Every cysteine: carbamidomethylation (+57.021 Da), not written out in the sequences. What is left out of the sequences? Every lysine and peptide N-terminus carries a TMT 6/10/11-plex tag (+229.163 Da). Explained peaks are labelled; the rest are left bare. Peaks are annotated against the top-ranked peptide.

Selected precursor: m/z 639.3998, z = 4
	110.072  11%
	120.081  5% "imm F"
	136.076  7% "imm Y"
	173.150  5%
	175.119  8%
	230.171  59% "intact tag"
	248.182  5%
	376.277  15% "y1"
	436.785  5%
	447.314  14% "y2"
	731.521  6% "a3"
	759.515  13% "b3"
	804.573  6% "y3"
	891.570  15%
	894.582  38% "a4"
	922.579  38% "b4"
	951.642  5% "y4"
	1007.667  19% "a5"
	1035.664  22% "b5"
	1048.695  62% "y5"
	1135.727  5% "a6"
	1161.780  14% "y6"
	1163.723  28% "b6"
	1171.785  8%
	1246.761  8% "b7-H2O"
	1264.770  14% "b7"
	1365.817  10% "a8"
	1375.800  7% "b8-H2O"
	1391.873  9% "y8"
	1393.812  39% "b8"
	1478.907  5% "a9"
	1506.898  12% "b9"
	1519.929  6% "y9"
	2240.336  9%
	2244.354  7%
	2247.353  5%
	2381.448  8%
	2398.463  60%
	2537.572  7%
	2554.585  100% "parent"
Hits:
  AKTYIQTELPFKAK	99%
Modifications: only the fixed ones
Formula: C109[13C]16H204N22[15N]4O29
Calculated monoisotopic mass: 2553.5706 Da
Error: -0.2 ppm
Share of listed intensity explained: 79%
Bond coverage: 11 of 13
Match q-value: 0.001
Protein match: Protein Wiz (WIZ, O95785)
Neutral mass: 2553.570 Da
Order taken from the database: A1-T3

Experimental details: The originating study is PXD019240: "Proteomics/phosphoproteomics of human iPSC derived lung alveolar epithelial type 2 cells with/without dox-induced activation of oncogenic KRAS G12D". Origin (species): Homo sapiens. Recorded for this sample: strain: iPSC line with NKX2-1 GFP and SFTPC tdTomato reporters; material: iPSC-derived alveolar epithelial type 2 cells; genotype: doxycycline-inducible KRAS G12D in AAVS1; extract: whole proteome; tmt mix: doxycycline vs vehicle. enzyme=trypsin. Instrument: Q Exactive HF-X. Fragment m/z values are singly charged equivalents where a charge could be assigned, and as recorded otherwise.